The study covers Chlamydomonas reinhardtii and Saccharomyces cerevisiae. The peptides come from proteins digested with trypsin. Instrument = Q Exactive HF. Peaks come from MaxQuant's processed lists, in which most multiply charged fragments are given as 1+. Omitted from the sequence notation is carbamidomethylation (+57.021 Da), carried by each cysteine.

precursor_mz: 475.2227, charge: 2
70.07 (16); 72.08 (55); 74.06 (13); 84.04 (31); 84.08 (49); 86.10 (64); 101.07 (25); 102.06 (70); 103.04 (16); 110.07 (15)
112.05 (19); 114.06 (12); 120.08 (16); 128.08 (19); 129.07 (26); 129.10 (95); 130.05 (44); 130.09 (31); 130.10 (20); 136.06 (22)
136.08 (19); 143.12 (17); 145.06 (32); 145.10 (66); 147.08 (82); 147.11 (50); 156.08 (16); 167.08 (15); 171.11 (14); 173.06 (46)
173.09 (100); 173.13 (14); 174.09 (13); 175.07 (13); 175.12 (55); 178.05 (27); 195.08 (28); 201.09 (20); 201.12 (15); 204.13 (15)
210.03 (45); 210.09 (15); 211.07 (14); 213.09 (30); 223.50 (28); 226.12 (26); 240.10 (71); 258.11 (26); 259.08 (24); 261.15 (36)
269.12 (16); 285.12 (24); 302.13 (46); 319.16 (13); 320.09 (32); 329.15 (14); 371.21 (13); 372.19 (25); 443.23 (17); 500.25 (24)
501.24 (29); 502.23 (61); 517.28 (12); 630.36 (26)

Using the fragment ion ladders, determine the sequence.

The precursor at m/z 475.2227 with charge 2+ has a neutral mass of 948.431 Da.

y-ion series, C-terminus onward, starting at 19.018 (water plus a proton):
y1 147.11: +128.09 = K
y2 261.15: +114.04 = N
y4 517.28: +256.13 = possibly Q + Q
y5 630.36: +113.08 = L/I
Last y -> MH+ (whole peptide): 319.08 = a gap (residues unknown)

Beginning at a proton (1.007), read the b ions from the N-terminus:
b(n) 173.06: +172.05 = a gap that could be D + G
b(n) 320.09: +147.03 = M(+15.99)

These singly charged ions give only part of the sequence: [172.05]M[+15.9949]L[256.13]NK. I and L are not distinguished.

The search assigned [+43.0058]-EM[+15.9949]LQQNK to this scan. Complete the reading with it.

172.05 Da is [+43.0058]-E, whose residues add up to 172.048.
256.13 Da is QQ, whose residues add up to 256.117.
The peptide's calculated mass is 948.433 Da.

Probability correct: 0.90
Assignments:
84.04  imm E-H2O
84.08  imm K-NH3
86.10  imm L/I
101.07  imm Q
102.06  imm E
129.10  y1-H2O
130.09  y1-NH3
145.06  a1
147.11  y1
173.06  b1
261.15  y2
320.09  b2
371.21  y3-H2O
372.19  y3-NH3
500.25  y4-NH3
517.28  y4
630.36  y5